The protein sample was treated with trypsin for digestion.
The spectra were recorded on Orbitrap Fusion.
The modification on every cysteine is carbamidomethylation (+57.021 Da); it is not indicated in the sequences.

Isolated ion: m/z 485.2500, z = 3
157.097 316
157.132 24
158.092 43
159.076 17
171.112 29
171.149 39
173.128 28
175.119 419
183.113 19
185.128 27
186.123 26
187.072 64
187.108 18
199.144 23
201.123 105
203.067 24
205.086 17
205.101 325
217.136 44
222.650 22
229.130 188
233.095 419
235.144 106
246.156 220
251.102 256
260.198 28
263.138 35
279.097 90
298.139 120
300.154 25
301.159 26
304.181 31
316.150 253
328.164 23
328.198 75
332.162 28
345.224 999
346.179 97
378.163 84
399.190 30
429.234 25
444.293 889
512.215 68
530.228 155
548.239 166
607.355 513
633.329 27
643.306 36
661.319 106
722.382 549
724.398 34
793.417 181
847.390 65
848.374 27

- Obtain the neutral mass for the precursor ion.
  1452.728 Da, i.e. (m/z − 1.00728) × 3.

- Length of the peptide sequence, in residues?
  It has 13 residues.

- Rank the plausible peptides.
  TMLSDLADYVVAR (99%)

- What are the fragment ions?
  int. LA-CO at 157.132, y1-NH3 at 158.092, int. AD-CO at 159.076, int. VA at 171.112, int. VV-CO at 171.149, int. LS-CO at 173.128, y1 at 175.119, int. LS-H2O at 183.113, int. LA at 185.128, int. AD at 187.072, int. VV at 199.144, int. LS at 201.123, int. SD at 203.067, a2 at 205.101, y4 2+ at 222.650, y2-NH3 at 229.130, b2 at 233.095, int. YV-CO at 235.144, y2 at 246.156, int. DY-CO at 251.102, int. YV at 263.138, int. DY at 279.097, int. LSD-H2O at 298.139, int. DLA at 300.154, y5 2+ at 304.181, int. LSD at 316.150, y3-NH3 at 328.198, int. MLS at 332.162, y3 at 345.224, b3 at 346.179, int. DYV at 378.163, int. LSDL at 429.234, y4 at 444.293, b5-H2O at 530.228, b5 at 548.239, y5 at 607.355, a6 at 633.329, b6-H2O at 643.306, b6 at 661.319, y6 at 722.382, y7 at 793.417, b8 at 847.390

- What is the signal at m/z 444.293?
  The m/z 444.293 peak is y4, meaning the last 4 residues (VVAR), charge 1+.

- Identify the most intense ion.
  That's y3 at m/z 345.224, in other words the last 3 residues (VAR), charge 1+.

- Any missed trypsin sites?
  None.